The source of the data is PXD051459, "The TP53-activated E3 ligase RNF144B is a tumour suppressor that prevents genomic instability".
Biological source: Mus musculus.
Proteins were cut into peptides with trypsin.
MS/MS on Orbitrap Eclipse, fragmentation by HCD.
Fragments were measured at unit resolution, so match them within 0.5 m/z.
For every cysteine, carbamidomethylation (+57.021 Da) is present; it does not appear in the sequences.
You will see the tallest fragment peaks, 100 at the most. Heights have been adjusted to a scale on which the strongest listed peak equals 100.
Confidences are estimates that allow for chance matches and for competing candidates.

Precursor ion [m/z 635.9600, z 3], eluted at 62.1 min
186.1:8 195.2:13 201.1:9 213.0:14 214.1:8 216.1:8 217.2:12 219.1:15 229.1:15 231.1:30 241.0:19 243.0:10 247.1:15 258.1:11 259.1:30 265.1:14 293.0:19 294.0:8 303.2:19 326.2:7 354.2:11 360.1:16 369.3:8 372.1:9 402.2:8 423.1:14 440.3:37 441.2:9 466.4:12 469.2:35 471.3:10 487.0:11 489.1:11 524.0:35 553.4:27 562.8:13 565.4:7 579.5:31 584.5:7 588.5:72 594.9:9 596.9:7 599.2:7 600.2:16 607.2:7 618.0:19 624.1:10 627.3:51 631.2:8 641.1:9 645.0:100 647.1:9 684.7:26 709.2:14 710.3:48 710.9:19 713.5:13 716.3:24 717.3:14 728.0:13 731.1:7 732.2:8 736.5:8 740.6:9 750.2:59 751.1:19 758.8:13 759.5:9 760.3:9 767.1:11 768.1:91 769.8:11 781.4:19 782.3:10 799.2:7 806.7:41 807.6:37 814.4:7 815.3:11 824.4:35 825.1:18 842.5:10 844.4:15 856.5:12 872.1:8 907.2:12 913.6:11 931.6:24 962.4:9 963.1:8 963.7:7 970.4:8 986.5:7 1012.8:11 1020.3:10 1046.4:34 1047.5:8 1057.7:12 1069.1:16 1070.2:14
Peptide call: EELDMLEDSQYIHQR
Confidence: 99%
PTMs: none; Elemental formula: C80H124N22O30S; Theoretical neutral mass: 1904.8574 Da; Explained intensity: 43%; Bond coverage: 12 of 14; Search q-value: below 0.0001; Protein: DNA excision repair protein ERCC-6-like (Ercc6l, Q8BHK9)
Fragment ions: y10++ 645.0, y12++ 768.1, y9++ 588.5, y11++ 710.3, y3+ 440.3, y13++ 824.4, b4-H2O+ 469.2, y8++ 524.0, y8+ 1046.4, b2+ 259.1, a2+ 231.1, y4+ 553.4, y5+ 716.3, y7+ 931.6, b2-H2O+ 241.0, y2+ 303.2, b5-H2O+ 600.2, y6+ 844.4, y5+ iso1 717.3, y7++ 466.4, b3-H2O+ 354.2, y3+ iso1 441.2, b3+ 372.1, y8+ iso1 1047.5